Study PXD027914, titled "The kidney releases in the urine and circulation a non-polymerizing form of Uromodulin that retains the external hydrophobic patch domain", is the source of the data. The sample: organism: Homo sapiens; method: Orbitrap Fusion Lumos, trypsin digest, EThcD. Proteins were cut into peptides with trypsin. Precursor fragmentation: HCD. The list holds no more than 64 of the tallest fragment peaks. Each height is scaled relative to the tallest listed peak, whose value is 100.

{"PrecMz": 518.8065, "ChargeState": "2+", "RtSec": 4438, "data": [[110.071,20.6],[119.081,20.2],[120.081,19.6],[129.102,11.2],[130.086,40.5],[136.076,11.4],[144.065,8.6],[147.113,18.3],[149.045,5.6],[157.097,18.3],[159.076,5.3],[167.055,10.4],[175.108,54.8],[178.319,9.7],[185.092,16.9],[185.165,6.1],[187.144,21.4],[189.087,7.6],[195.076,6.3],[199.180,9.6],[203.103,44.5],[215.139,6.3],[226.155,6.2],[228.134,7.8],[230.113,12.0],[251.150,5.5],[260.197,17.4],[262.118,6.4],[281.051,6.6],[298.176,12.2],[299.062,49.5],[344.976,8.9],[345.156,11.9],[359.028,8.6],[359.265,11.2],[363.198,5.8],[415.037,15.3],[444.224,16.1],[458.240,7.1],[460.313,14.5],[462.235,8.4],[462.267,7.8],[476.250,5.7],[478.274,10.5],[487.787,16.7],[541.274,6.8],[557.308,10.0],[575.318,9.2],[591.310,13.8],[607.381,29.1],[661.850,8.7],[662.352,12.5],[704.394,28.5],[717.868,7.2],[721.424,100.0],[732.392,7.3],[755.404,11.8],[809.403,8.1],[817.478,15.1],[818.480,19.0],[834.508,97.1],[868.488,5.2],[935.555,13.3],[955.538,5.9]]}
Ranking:
* TTINFTVLK, low, 50%
* TTINFTVIK, low, 50%
The sequence fits with Ile and with Leu.
Measured neutral mass: 1035.598 Da
Assigned peaks, taking the likeliest candidate: 147.113: y1; 260.197: y2; 359.265: y3; 460.313: y4; 607.381: y5; 721.424: y6; 834.508: y7; 935.555: y8; 203.103: b2; 129.102: y1-18; 130.086: y1-17; 704.394: y6-17; 817.478: y7-17; 185.092: b2-18; 298.176: b3-18; 175.108: a2; 187.144: int. TI-28; 215.139: int. TI; 228.134: int. IN; 262.118: int. NF; 462.235: int. NFTV; 476.250: int. TINF; 120.081: imm F